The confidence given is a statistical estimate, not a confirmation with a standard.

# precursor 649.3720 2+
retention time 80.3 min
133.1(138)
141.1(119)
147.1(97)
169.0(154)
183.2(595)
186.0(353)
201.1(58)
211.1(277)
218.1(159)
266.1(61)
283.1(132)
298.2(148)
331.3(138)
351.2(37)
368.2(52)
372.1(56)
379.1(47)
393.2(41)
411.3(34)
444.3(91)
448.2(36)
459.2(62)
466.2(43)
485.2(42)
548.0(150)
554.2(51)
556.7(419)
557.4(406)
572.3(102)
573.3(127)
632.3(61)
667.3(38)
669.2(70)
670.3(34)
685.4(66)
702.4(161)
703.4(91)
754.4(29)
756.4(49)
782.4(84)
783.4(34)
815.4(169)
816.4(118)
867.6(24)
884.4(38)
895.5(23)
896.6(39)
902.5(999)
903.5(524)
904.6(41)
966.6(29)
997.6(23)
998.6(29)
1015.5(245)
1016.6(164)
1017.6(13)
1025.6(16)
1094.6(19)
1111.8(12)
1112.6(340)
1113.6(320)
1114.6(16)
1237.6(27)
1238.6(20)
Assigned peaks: y1 147.1, y2 218.1, y3 331.3, y4 444.3, y5 573.3, y6 702.4, y7 815.4, y8 902.5, y9 1015.5, y10 1112.6, y10^2+ 556.7, b2 186.0, b3 283.1, y2-17 201.1, y6-17 685.4, y8-18 884.4, y9-18 997.6, y9-17 998.6, y10-18 1094.6, y10-18^2+ 548.0, b2-17 169.0, b3-17 266.1, b4-17 379.1, b5-17 466.2, a4 368.2, y6 isotope 703.4, y8 isotope 903.5, y9 isotope 1016.6
Proposed peptide: ANPLSLEELLAK (confidence 99%)
Modifications: none
Molecular formula: C58H100N14O19
Calculated mass: 1296.7289 Da
Intensity explained: 60%
Backbone bonds with an ion: 10 of 11
Protein: Probable ATP-dependent RNA helicase DDX23 (ddx23.S, A0A1L8H9N0)
Location: 121-132
Protein's organism: Xenopus laevis

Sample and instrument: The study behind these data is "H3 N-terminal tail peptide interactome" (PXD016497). The sample was sourced from Xenopus laevis. Conditions of this sample: material: egg extract; extract: biotinylated H3.3 N-terminal tail peptide pull-down, streptavidin beads. Digestion protease: trypsin. Mass spectrometer Orbitrap Fusion, fragmentation HCD. Fragment tolerance: 0.5 m/z.